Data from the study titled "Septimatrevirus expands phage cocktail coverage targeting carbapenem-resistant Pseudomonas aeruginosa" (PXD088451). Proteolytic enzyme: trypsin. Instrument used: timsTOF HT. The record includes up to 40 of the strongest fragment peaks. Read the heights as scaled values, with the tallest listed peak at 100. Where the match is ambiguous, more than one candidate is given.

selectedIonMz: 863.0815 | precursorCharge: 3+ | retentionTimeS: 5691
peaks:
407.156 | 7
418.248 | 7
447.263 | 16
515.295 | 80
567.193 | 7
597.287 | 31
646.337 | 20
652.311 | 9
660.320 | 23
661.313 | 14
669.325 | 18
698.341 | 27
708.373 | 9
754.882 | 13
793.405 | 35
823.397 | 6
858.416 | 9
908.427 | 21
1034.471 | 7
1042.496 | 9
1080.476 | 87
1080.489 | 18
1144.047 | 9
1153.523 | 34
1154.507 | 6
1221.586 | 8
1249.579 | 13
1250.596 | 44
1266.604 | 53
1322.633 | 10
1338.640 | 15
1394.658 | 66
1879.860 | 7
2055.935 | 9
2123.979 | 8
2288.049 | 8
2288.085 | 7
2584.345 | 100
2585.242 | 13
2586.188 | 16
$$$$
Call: VSLFFNDSDQLAGLN(deam)GDFMPGVSR
P(correct): 95%
Modifications: deamidation on N15
Theoretical neutral mass: 2586.2061 Da
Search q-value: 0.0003
Residues the ladder does not order: V1-L3, F5-N6, S8-Q10, N15-G16, G21-R24
Peak assignments: y(10)+ (1080.476), y(5)+ (515.295), b(13)+ (1394.658), b(11)+ (1266.604), y(12)+ (1250.596), y(7)+ (793.405), b(10)+ (1153.523), y(11)++ (597.287), y(8)+ (908.427), y(6)+ (646.337), b(4)+ (447.263), y(13)++ (661.313), b(11)-NH3+ (1249.579), y(13)-H2O++ (652.311), b(6)+ (708.373), b(19)-NH3+ (2055.935), y(21)+ (2288.049), y(4)+ (418.248), y(18)+ (1879.860), b(7)+ (823.397)